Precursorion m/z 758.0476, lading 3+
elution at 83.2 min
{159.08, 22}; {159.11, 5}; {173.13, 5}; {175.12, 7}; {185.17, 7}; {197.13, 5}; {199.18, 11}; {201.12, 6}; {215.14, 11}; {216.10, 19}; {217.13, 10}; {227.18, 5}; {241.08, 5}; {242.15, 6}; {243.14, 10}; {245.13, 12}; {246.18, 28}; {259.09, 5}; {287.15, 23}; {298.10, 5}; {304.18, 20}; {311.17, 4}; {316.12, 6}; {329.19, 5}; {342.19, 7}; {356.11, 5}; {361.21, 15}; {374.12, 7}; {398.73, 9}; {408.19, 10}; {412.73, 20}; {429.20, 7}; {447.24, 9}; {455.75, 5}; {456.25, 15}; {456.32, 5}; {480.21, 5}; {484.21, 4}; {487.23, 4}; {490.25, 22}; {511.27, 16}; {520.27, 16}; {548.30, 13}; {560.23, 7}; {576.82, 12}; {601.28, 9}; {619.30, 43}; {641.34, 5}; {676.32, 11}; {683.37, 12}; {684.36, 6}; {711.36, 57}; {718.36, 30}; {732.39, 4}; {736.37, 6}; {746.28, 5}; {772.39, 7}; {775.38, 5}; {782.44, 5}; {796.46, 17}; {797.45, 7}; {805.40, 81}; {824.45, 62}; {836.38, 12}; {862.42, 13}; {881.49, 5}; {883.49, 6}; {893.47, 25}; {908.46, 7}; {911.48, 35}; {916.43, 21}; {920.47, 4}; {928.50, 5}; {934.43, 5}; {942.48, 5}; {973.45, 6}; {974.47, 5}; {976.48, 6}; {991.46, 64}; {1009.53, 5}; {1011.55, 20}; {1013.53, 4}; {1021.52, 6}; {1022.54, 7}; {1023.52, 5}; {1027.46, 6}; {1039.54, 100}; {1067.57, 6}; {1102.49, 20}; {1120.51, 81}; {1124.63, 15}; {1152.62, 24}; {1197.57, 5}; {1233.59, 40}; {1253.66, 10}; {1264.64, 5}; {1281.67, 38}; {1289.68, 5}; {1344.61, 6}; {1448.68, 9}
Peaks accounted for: [(246.18, "y2+"), (361.21, "y3+"), (490.25, "y4+"), (619.30, "y5+"), (718.36, "y6+"), (805.40, "y7+"), (991.46, "y8+"), (1120.51, "y9+"), (1233.59, "y10+"), (1448.68, "y12+"), (304.18, "b2+"), (548.30, "b4+"), (711.36, "b5+"), (824.45, "b6+"), (412.73, "b6++"), (911.48, "b7+"), (456.25, "b7++"), (1039.54, "b8+"), (520.27, "b8++"), (1152.62, "b9+"), (576.82, "b9++"), (1281.67, "b10+"), (641.34, "b10++"), (601.28, "y5-H2O+"), (973.45, "y8-H2O+"), (487.23, "y8-H2O++"), (1102.49, "y9-H2O+"), (772.39, "y13-H2O++"), (287.15, "b2-NH3+"), (893.47, "b7-H2O+"), (447.24, "b7-H2O++"), (511.27, "b8-H2O++"), (1264.64, "b10-NH3+"), (683.37, "a5+"), (796.46, "a6+"), (883.49, "a7+"), (1011.55, "a8+"), (1124.63, "a9+"), (173.13, "internal-LS-CO"), (201.12, "internal-LS"), (215.14, "internal-LE-CO"), (216.10, "internal-SQ"), (217.13, "internal-PF-CO"), (241.08, "internal-EE-H2O"), (242.15, "internal-QL"), (243.14, "internal-LE"), (245.13, "internal-PF"), (259.09, "internal-EE"), (298.10, "internal-EE(cam)-H2O"), (311.17, "internal-LSQ-H2O"), (316.12, "internal-EE(cam)"), (329.19, "internal-LSQ"), (356.11, "internal-EED-H2O"), (374.12, "internal-EED"), (408.19, "internal-PFY"), (429.20, "internal-LEE(cam)"), (736.37, "internal-PFYLSQ")]
Candidates:
  FRPFYLSQLEE(cam)SVEEDVK	likely
Neutral mass: 2271.121 Da

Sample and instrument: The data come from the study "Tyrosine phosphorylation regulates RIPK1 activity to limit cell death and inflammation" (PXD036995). The sample was taken from Homo sapiens. Experimental condition: strain: HEK293T; material: cells; genotype: overexpression of Flag-tagged human RIPK1; treatment: anti-Flag pull-down of Flag-RIPK1; extract: anti-Flag immunoprecipitate, in-gel tryptic digest. The peptides come from proteins digested with trypsin. MS/MS on Orbitrap Fusion, fragmentation by HCD.